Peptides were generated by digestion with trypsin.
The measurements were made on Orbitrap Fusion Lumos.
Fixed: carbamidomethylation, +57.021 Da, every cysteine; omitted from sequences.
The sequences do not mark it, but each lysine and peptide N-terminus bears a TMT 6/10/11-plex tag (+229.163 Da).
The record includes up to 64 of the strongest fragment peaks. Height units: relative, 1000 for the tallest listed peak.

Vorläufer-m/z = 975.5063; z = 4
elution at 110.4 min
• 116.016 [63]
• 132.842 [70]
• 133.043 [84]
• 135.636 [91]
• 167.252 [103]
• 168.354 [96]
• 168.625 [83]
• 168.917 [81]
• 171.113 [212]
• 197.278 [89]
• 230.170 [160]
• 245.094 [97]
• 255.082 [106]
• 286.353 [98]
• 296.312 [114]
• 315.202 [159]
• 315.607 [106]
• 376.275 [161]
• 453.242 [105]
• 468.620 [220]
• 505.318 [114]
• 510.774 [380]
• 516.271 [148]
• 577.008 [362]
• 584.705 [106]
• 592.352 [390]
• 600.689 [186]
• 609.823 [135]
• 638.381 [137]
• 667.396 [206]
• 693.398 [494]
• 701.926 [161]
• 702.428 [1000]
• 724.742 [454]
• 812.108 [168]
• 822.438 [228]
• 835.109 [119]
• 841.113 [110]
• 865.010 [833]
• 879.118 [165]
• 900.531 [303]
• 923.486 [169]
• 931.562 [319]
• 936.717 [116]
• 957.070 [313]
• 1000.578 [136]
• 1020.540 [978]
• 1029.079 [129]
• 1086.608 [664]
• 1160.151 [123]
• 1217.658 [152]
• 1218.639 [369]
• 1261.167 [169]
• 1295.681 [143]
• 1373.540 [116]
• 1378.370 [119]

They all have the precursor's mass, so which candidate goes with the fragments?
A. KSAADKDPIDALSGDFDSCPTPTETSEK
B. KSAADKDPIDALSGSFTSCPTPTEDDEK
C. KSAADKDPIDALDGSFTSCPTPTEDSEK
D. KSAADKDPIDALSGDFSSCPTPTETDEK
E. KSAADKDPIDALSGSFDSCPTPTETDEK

A, i.e. KSAADKDPIDALSGDFDSCPTPTETSEK. The matched b and y ions number 28 for A, 14 for B, 15 for C, 17 for D and 14 for E.

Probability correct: 99%
Peaks accounted for: [(702.428, "b7++"), (1020.540, "y7+"), (865.010, "b10++"), (1086.608, "b15++"), (693.398, "y4+"), (724.742, "b15+++"), (592.352, "y3+"), (510.774, "y7++"), (1218.639, "y9+"), (577.008, "b10+++"), (931.562, "b5+"), (957.070, "b12++"), (900.531, "b11++"), (822.438, "y5+"), (468.620, "b7+++"), (667.396, "b13+++"), (600.689, "b11+++"), (923.486, "y6+"), (1261.167, "b18++"), (812.108, "b17+++"), (376.275, "y1+"), (230.170, "intact tag"), (1217.658, "b17++"), (638.381, "b12+++"), (1000.578, "b13++"), (609.823, "y9++"), (1160.151, "b16++"), (505.318, "y2+"), (841.113, "b18+++"), (453.242, "y6-H2O++"), (133.043, "C(cam) immonium")]